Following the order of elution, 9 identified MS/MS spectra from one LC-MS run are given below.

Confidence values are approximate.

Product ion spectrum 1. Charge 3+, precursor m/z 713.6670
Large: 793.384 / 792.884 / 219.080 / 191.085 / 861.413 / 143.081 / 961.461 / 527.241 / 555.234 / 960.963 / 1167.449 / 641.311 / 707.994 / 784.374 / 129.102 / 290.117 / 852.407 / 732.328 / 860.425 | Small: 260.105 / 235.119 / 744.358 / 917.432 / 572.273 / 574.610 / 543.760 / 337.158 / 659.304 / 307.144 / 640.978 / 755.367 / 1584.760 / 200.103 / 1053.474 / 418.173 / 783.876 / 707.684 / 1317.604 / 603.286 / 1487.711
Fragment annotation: 603.29: y5 | 732.33: y6 | 860.43: y7 | 543.76: y9^2+ | 572.27: y10^2+ | 1317.60: y12 | 659.30: y12^2+ | 1487.71: y14 | 744.36: y14^2+ | 1584.76: y15 | 792.88: y15^2+ | 861.41: y16^2+ | 960.96: y18^2+ | 640.98: y18^3+ | 219.08: b2 | 290.12: b3 | 418.17: b4 | 555.23: b5 | 1053.47: b11 | 527.24: b11^2+ | 783.88: y15-H2O^2+ | 784.37: y15-NH3^2+ | 852.41: y16-H2O^2+ | 191.09: a2 | 707.99: parent-NH3^3+ | 200.10: int. AQ | 235.12: int. HP | 641.31: y18^3+ isotope | 793.38: y15^2+ isotope | 961.46: y18^2+ isotope
Candidate: SMAQHPGLSSGPEKERQNEG, probability 0.99
PTMs: none
Share of listed intensity explained: 84%
Stretches of unproven order: S1-M2, G7-L8, P12-E13, R16-G20

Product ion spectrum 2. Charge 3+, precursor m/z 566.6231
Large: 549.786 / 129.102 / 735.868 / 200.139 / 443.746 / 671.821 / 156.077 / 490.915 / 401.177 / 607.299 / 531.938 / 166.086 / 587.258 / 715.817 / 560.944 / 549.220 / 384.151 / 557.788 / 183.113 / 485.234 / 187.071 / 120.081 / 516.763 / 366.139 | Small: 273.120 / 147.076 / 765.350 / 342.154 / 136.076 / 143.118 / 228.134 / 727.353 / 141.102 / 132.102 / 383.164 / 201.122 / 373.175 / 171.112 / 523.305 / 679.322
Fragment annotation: 132.10: y1 | 443.75: y8^2+ | 549.79: y10^2+ | 607.30: y11^2+ | 671.82: y12^2+ | 735.87: y13^2+ | 490.92: y13^3+ | 228.13: b2 | 727.35: y13-NH3^2+ | 200.14: a2 | 560.94: parent-NH3^3+ | 187.07: int. GE
Candidate: NIKEDPDGENARRAL, probability 0.90
PTMs: none
Share of listed intensity explained: 52%
Stretches of unproven order: N1-I2, P6-D7, G8-A14

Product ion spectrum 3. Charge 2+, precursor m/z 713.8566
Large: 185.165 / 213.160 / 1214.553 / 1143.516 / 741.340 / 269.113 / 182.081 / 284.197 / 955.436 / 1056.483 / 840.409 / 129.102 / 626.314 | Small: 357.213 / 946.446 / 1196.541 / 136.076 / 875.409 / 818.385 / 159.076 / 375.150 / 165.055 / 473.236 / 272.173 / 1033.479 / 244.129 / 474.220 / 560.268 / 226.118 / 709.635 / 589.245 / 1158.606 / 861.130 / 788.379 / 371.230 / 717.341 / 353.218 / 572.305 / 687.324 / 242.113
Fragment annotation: 182.08: y1 | 269.11: y2 | 626.31: y6 | 741.34: y7 | 840.41: y8 | 955.44: y9 | 1056.48: y10 | 1143.52: y11 | 1214.55: y12 | 213.16: b2 | 284.20: b3 | 371.23: b4 | 1158.61: b12 | 1196.54: y12-H2O | 353.22: b4-H2O | 185.17: a2 | 159.08: int. AS | 244.13: int. DK | 375.15: int. ASTD | 136.08: imm. Y
Candidate: VIASTDVDKTGASY, probability 0.99
PTMs: none
Share of listed intensity explained: 80%
Stretches of unproven order: V1-I2, K9-A12

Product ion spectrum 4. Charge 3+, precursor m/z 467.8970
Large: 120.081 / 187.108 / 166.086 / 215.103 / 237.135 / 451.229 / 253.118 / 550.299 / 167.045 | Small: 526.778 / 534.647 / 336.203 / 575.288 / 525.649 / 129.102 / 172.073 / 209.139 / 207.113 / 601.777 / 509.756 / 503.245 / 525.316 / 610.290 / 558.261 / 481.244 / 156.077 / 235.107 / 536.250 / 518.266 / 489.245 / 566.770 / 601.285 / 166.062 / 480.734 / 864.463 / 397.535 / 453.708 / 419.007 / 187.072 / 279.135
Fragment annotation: 166.09: y1 | 253.12: y2 | 215.10: b2 | 451.23: b4 | 550.30: b5 | 864.46: b8 | 518.27: b10^2+ | 575.29: b11^2+ | 235.11: y2-H2O | 536.25: y10-NH3^2+ | 481.24: b9-NH3^2+ | 509.76: b10-NH3^2+ | 566.77: b11-NH3^2+ | 610.29: b12-NH3^2+ | 187.11: a2 | 172.07: int. NG | 187.07: int. DA | 209.14: int. VH-CO | 237.14: int. VH | 336.20: int. VVH | 120.08: imm. F
Candidate: DVVHVKDANGNSF, probability 0.99
PTMs: none
Share of listed intensity explained: 81%
Stretches of unproven order: D1-V2, V3-H4, K6-A8, N9-G10

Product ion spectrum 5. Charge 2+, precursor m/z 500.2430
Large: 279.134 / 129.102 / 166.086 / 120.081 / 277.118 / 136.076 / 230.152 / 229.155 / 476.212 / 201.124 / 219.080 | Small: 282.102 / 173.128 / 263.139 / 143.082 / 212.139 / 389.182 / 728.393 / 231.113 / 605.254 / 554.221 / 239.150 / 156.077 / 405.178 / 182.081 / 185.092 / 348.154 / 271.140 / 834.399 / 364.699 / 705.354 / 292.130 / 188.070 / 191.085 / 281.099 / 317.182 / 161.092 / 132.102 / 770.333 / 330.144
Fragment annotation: 166.09: y1 | 770.33: y6 | 230.15: b2 | 317.18: b3 | 705.35: b6 | 834.40: b7 | 277.12: y2-H2O | 405.18: y3-H2O | 212.14: b2-H2O | 330.14: int. SPY-H2O | 348.15: int. SPY | 389.18: int. PYQ | 476.21: int. SPYQ | 120.08: imm. F | 136.08: imm. Y
Candidate: TKSPYQEF, probability 0.99
PTMs: none
Share of listed intensity explained: 42%
Stretches of unproven order: T1-K2, P4-Q6

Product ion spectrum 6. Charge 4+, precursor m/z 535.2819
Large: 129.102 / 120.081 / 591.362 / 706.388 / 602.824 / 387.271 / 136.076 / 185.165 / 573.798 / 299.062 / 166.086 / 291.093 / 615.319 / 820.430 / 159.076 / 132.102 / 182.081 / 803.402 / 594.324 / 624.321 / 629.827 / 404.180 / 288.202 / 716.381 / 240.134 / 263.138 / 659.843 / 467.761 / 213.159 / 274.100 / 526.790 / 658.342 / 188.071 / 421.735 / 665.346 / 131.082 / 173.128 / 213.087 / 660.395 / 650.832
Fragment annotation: 132.10: y1 | 288.20: y2 | 387.27: y3 | 591.36: y5 | 706.39: y6 | 820.43: y7 | 213.16: b2 | 467.76: b9^2+ | 573.80: b11^2+ | 624.32: b12^2+ | 659.84: b13^2+ | 803.40: y7-NH3 | 615.32: b12-H2O^2+ | 650.83: b13-H2O^2+ | 185.17: a2 | 131.08: int. TG-CO | 159.08: int. TG | 213.09: int. PD | 120.08: imm. F
Candidate: VLKHTGPNSPDTANDGFVRL, probability 0.99
PTMs: none
Share of listed intensity explained: 52%
Stretches of unproven order: V1-L2, K3-S9, P10-D11, G16-F17

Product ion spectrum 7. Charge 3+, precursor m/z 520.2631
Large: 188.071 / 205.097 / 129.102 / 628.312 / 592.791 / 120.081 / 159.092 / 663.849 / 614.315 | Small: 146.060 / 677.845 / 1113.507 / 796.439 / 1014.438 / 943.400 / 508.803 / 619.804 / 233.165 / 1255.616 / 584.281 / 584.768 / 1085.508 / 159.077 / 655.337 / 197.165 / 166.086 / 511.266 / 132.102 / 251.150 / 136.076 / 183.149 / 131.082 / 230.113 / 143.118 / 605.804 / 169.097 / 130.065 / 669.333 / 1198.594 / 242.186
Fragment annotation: 205.10: y1 | 242.19: b2 | 592.79: b10^2+ | 1255.62: b11 | 628.31: b11^2+ | 677.85: b12^2+ | 584.28: b10-NH3^2+ | 619.80: b11-NH3^2+ | 669.33: b12-NH3^2+ | 159.09: imm. W
Candidate: KINGDWQRADAVW, probability 0.90
PTMs: none
Share of listed intensity explained: 32%
Stretches of unproven order: K1-I2, N3-D10

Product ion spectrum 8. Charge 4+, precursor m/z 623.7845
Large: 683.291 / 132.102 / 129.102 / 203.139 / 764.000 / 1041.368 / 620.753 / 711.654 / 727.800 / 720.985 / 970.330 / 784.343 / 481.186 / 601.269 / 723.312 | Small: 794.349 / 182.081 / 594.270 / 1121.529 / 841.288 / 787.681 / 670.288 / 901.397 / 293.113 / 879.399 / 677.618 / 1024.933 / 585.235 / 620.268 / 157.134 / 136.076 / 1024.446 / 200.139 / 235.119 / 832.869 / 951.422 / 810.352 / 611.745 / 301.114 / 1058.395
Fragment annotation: 132.10: y1 | 203.14: y2 | 301.11: b3 | 841.29: b7 | 970.33: b8 | 1041.37: b9 | 585.24: b10^2+ | 620.75: b11^2+ | 670.29: b12^2+ | 727.80: b13^2+ | 784.34: b14^2+ | 832.87: b15^2+ | 901.40: b16^2+ | 601.27: b16^3+ | 683.29: b18^3+ | 720.99: b19^3+ | 764.00: b20^3+ | 787.68: b21^3+ | 611.75: b11-H2O^2+ | 200.14: int. AK | 235.12: int. PH | 481.19: int. PHMD | 594.27: int. PHMDI | 723.31: int. PHMDIE
Candidate: GDQQHC[Carbamidomethyl]DEAKAVDIPHMDIEAL, probability 0.99
PTMs: carbamidomethylation on C6
Share of listed intensity explained: 76%
Stretches of unproven order: G1-Q3, Q4-D7, M17-D18

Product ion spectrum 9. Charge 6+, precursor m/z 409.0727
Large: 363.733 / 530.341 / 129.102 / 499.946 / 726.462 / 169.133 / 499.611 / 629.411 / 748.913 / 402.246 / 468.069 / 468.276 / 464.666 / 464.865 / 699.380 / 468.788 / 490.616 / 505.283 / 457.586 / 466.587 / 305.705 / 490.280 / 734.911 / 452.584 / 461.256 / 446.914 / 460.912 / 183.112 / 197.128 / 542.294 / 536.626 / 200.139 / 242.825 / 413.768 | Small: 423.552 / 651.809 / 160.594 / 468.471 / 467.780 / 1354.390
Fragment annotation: 402.25: y4 | 530.34: y5 | 629.41: y6 | 726.46: y7 | 363.73: y7^2+ | 242.83: y7^3+ | 699.38: b11^2+ | 466.59: b11^3+ | 748.91: b12^2+ | 499.61: b12^3+ | 542.29: b13^3+ | 468.79: y9-NH3^2+ | 169.13: int. VP-CO | 197.13: int. VP | 499.95: b12^3+ isotope
Candidate: LEEERRKKEQAVQVPVKGRGL, probability 0.90
PTMs: none
Share of listed intensity explained: 54%
Stretches of unproven order: L1-A11, G18-L21

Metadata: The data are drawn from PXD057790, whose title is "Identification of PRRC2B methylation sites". The analysed material came from Homo sapiens. The sample: strain: HEK 293T; extract: chymotrypsin digest. enzyme=chymotrypsin. Acquired on Q Exactive with HCD.